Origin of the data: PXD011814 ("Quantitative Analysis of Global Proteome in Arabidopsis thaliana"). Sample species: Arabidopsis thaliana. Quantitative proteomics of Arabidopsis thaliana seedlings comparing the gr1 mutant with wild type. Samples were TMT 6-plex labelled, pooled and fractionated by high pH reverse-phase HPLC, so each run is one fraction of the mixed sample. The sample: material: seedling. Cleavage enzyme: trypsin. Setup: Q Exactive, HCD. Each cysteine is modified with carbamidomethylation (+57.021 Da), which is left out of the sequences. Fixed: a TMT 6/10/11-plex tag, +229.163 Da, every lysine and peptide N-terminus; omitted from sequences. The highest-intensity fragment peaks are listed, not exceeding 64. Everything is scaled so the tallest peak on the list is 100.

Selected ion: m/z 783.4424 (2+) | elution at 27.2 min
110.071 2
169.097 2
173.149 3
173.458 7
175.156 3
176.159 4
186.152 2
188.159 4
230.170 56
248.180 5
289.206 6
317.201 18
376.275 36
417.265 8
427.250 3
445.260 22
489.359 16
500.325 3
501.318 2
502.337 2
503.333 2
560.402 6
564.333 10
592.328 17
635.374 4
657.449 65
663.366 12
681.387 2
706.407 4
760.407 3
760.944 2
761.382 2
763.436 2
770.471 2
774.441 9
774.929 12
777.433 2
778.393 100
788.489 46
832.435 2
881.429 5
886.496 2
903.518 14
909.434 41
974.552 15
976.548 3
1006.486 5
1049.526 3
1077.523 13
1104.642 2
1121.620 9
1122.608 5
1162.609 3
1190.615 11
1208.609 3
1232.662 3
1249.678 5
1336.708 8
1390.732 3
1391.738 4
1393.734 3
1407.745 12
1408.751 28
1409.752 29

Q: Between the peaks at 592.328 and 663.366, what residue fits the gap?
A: The match is alanine (A): gap 71.038, residue mass 71.037.

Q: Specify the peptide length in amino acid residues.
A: Number of residues: 10.

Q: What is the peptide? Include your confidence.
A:
- SQFADMPALK	confident, 99%

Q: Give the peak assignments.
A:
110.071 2 unassigned
169.097 2 PA internal
173.149 3 unassigned
173.458 7 unassigned
175.156 3 unassigned
176.159 4 unassigned
186.152 2 unassigned
188.159 4 unassigned
230.170 56 intact tag
248.180 5 unassigned
289.206 6 a1
317.201 18 b1
376.275 36 y1
417.265 8 a2
427.250 3 b2-H2O
445.260 22 b2
489.359 16 y2
500.325 3 unassigned
501.318 2 unassigned
502.337 2 unassigned
503.333 2 unassigned
560.402 6 y3
564.333 10 a3
592.328 17 b3
635.374 4 a4
657.449 65 y4
663.366 12 b4
681.387 2 unassigned
706.407 4 unassigned
760.407 3 unassigned
760.944 2 unassigned
761.382 2 unassigned
763.436 2 unassigned
770.471 2 unassigned
774.441 9 precursor-H2O++
774.929 12 precursor-NH3++
777.433 2 unassigned
778.393 100 b5
788.489 46 y5
832.435 2 unassigned
881.429 5 unassigned
886.496 2 y6-NH3
903.518 14 y6
909.434 41 b6
974.552 15 y7
976.548 3 unassigned
1006.486 5 b7
1049.526 3 a8
1077.523 13 b8
1104.642 2 unassigned
1121.620 9 y8
1122.608 5 unassigned
1162.609 3 a9
1190.615 11 b9
1208.609 3 unassigned
1232.662 3 y9-NH3
1249.678 5 y9
1336.708 8 unassigned
1390.732 3 unassigned
1391.738 4 unassigned
1393.734 3 unassigned
1407.745 12 unassigned
1408.751 28 unassigned
1409.752 29 unassigned

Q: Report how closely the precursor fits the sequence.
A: Compared with the calculated m/z (783.4417), the error amounts to +0.9 ppm.

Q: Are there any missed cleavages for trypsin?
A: Zero missed sites.

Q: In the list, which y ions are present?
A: y1, y2, y3, y4, y5, y6, y7, y8 and y9.